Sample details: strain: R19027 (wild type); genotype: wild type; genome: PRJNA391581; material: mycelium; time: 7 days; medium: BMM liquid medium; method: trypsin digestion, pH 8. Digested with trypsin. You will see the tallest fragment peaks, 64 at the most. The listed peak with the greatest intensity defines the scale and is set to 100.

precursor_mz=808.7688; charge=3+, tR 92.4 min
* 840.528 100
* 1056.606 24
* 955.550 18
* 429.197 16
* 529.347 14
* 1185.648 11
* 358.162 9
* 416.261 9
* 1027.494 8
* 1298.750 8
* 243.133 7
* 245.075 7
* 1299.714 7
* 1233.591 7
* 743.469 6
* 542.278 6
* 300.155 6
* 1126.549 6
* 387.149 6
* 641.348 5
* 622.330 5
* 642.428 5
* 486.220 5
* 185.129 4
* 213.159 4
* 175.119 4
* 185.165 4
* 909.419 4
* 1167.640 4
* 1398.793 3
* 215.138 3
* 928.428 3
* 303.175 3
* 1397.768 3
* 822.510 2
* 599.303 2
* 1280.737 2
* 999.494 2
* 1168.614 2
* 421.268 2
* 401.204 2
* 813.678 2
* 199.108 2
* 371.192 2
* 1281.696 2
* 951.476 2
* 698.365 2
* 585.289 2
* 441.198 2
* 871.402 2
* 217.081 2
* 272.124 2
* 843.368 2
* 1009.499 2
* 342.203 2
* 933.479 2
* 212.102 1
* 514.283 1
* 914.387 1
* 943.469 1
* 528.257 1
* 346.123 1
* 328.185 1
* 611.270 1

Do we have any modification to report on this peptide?
Nope.

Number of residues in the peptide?
22 residues long.

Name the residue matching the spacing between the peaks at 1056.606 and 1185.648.
The spacing of 129.042 matches glutamate (E), whose residue mass is 129.043.

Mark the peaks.
175.119 y1 +R | 303.175 y2 +Q | 416.261 y3 +I | 529.347 y4 +I | 642.428 y5 +I | 743.469 y6 +T | 840.528 y7 +P | 955.550 y8 +D | 1056.606 y9 +T | 1185.648 y10 +E | 1298.750 y11 +L | 185.129 b2 +AI | 300.155 b3 +D | 429.197 b4 +E | 542.278 b5 +I | 641.348 b6 +V | 871.402 b8 +DD | 928.428 b9 +G | 1027.494 b10 +V | 1126.549 b11 +V | 822.510 y7-H2O | 1167.640 y10-H2O | 1168.614 y10-NH3 | 1280.737 y11-H2O | 1281.696 y11-NH3 | 933.479 y17-NH3^2 | 401.204 a4 | 514.283 a5 | 999.494 a10 | 185.165 internal-IV-CO | 199.108 internal-PT | 213.159 internal-IV | 215.138 internal-TI | 217.081 internal-TD | 243.133 internal-EI | 245.075 internal-DE | 272.124 internal-DGV | 328.185 internal-IVD | 342.203 internal-EIV | 346.123 internal-ETD | 358.162 internal-IDE | 371.192 internal-DGVV | 387.149 internal-VDDG

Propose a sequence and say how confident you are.
AIDEIVDDGVVLETDPTIIIQR 99%

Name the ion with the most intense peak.
Assignment for m/z 840.528: y7, i.e. the last 7 residues (PTIIIQR), charge 1+.

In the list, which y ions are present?
y1, y2, y3, y4, y5, y6, y7, y8, y9, y10 and y11.

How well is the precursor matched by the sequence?
Using the theoretical m/z of 808.7671, one obtains an error of +2.1 ppm.